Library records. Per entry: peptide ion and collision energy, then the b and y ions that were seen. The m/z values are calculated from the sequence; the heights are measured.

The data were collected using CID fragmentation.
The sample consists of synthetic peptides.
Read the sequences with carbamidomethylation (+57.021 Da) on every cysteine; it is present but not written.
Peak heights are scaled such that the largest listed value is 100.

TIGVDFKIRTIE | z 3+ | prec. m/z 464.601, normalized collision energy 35
215.139 <4> "b2" | 453.774 <5> "y7^2" | 486.256 <2> "b5" | 589.332 <100> "y10^2" |
645.874 <2> "y11^2"

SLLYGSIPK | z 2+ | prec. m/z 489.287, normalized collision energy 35
201.123 <43> "b2" | 244.166 <18> "y2" | 314.207 <30> "b3" | 357.250 <3> "y3" |
389.229 <28> "y7^2" | 444.282 <4> "y4" | 445.771 <3> "y8^2" | 477.271 <15> "b4" |
501.303 <33> "y5" | 534.292 <2> "b5" | 621.324 <2> "b6" | 664.366 <74> "y6" |
734.408 <10> "b7" | 777.451 <100> "y7" | 831.461 <2> "b8"

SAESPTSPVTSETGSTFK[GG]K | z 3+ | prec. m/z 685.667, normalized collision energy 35
288.119 <4> "b3" | 375.151 <7> "b4" | 389.251 <1> "y2" | 441.738 <1> "y7^2" |
536.319 <3> "y3" | 549.775 <2> "y9^2" | 600.299 <2> "y10^2" | 637.367 <2> "y4" |
649.833 <2> "y11^2" | 660.284 <2> "b7" | 698.359 <12> "y12^2" | 724.399 <3> "y5" |
741.875 <3> "y13^2" | 781.420 <4> "y6" | 792.399 <3> "y14^2" | 840.926 <100> "y15^2" |
856.405 <1> "b9" | 882.468 <2> "y7" | 884.442 <68> "y16^2" | 948.963 <20> "y17^2"

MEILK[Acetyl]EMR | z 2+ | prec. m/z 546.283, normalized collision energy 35
175.119 <9> "y1" | 261.090 <55> "b2" | 306.159 <12> "y2" | 359.699 <2> "y5^2" |
374.174 <37> "b3" | 416.241 <33> "y6^2" | 435.202 <36> "y3" | 459.227 <8> "b7^2" |
480.763 <8> "y7^2" | 487.258 <20> "b4" | 605.308 <62> "y4" | 657.364 <21> "b5" |
718.392 <69> "y5" | 786.407 <7> "b6" | 831.476 <100> "y6" | 917.447 <15> "b7" |
960.518 <10> "y7"

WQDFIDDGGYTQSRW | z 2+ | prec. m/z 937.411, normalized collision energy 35
315.145 <12> "b2" | 361.198 <5> "y2" | 430.172 <13> "b3" | 448.230 <27> "y3" |
449.214 <8> "y7^2" | 576.289 <19> "y4" | 577.241 <16> "b4" | 677.337 <51> "y5" |
690.325 <15> "b5" | 780.342 <3> "y13^2" | 805.352 <19> "b6" | 835.366 <44> "b14^2" |
840.400 <17> "y6" | 844.371 <8> "y14^2" | 897.421 <19> "y7" | 920.378 <37> "b7" |
954.443 <64> "y8" | 977.400 <2> "b8" | 1034.421 <4> "b9" | 1069.470 <47> "y9" |
1184.497 <100> "y10" | 1197.485 <12> "b10" | 1297.581 <33> "y11" | 1298.532 <34> "b11" |
1426.591 <10> "b12" | 1444.649 <20> "y12" | 1513.623 <2> "b13" | 1559.676 <46> "y13"

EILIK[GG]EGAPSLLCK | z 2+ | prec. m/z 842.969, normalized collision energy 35
243.134 <1> "b2" | 307.143 <8> "y2" | 356.218 <12> "b3" | 420.228 <10> "y3" |
423.231 <4> "y8^2" | 469.302 <11> "b4" | 533.312 <4> "y4" | 608.821 <25> "y10^2" |
620.344 <3> "y5" | 665.363 <37> "y11^2" | 711.440 <9> "b5" | 717.396 <100> "y6" |
721.905 <38> "y12^2" | 769.916 <1> "b13^2" | 778.447 <3> "y13^2" | 788.433 <15> "y7" |
845.455 <14> "y8" | 897.504 <4> "b7" | 968.541 <25> "b8" | 974.498 <57> "y9" |
1152.626 <1> "b10" | 1216.635 <46> "y10" | 1265.710 <5> "b11" | 1329.719 <7> "y11" |
1378.794 <9> "b12" | 1442.804 <2> "y12" | 1538.825 <4> "b13"

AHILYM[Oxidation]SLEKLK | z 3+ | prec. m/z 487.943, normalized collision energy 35
147.113 <2> "y1" | 194.650 <2> "y3^2" | 209.103 <27> "b2" | 260.197 <3> "y2" |
315.713 <3> "y5^2" | 322.187 <14> "b3" | 359.229 <9> "y6^2" | 373.189 <12> "b6^2" |
388.292 <6> "y3" | 416.705 <9> "b7^2" | 432.747 <8> "y7^2" | 435.271 <6> "b4" |
473.247 <10> "b8^2" | 514.278 <9> "y8^2" | 517.334 <21> "y4" | 537.768 <1> "b9^2" |
570.820 <32> "y9^2" | 598.335 <13> "b5" | 601.816 <5> "b10^2" | 627.362 <100> "y10^2" |
630.419 <7> "y5" | 658.358 <11> "b11^2" | 695.892 <2> "y11^2" | 717.451 <21> "y6" |
745.370 <4> "b6" | 832.402 <7> "b7" | 864.486 <2> "y7" | 1074.529 <3> "b9"

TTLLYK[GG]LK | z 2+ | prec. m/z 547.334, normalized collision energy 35
203.103 <11> "b2" | 260.197 <5> "y2" | 316.187 <14> "b3" | 429.271 <16> "b4" |
446.287 <24> "y6^2" | 496.811 <5> "y7^2" | 502.335 <27> "y3" | 592.334 <5> "b5" |
665.398 <100> "y4" | 778.482 <60> "y5" | 834.472 <8> "b6" | 891.566 <60> "y6" |
947.556 <12> "b7"

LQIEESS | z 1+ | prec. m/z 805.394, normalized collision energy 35
242.150 <12> "b2" | 322.124 <4> "y3" | 355.234 <14> "b3" | 451.167 <8> "y4" |
484.277 <35> "b4" | 564.251 <47> "y5" | 613.319 <100> "b5" | 692.310 <2> "y6" |
700.351 <100> "b6"

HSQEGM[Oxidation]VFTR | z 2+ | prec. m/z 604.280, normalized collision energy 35
225.098 <43> "b2" | 423.235 <14> "y3" | 482.199 <29> "b4" | 522.303 <7> "y4" |
535.750 <21> "y9^2" | 539.221 <14> "b5" | 726.360 <50> "y6" | 785.325 <7> "b7" |
855.403 <43> "y7" | 932.393 <7> "b8" | 983.461 <100> "y8" | 1070.494 <86> "y9"